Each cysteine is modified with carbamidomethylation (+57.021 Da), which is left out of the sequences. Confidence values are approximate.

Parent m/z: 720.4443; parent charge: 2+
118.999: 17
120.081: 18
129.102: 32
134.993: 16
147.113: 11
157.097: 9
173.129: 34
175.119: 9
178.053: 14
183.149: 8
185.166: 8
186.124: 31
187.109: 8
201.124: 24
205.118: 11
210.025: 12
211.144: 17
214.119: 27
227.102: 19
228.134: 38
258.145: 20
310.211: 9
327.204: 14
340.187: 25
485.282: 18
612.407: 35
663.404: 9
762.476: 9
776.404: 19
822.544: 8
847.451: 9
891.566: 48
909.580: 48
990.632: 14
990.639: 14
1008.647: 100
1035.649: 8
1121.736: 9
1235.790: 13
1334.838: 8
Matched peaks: 205.12 = y2 +VS; 201.12 = b2 +SL; 258.15 = b3 +G; 612.41 = b6 +LKL; 822.54 = b8 +PL; 909.58 = b9 +S; 1008.65 = b10 +V; 1121.74 = b11 +I; 1235.79 = b12 +N; 1334.84 = b13 +V; 187.11 = y2-18; 891.57 = b9-18; 990.63 = b10-18; 173.13 = a2; 183.15 = int(LP-28); 186.12 = int(NV-28); 211.14 = int(LP); 214.12 = int(NV); 228.13 = int(IN); 327.20 = int(VIN)
Top hit: SLGLKLPLSVINVS (very strong)
Monoisotopic mass: 1438.8759 Da | Matched intensity: 64% | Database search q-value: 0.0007 | Measured neutral mass: 1438.874 Da | Order not fixed by the main ion series: S1-L2, L4-L6, P7-L8

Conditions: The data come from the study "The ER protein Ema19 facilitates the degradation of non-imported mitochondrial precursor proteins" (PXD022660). Species in the dataset: Chlamydomonas reinhardtii and Saccharomyces cerevisiae. Experimental condition: material: cell lysate; medium: full medium with 2% glucose; extract: GFP-Trap co-immunoprecipitation, on-bead tryptic digest. The proteins had been digested by trypsin. The instrument used was Q Exactive HF. Fragments with a clear isotope pattern were recalculated as singly charged ions.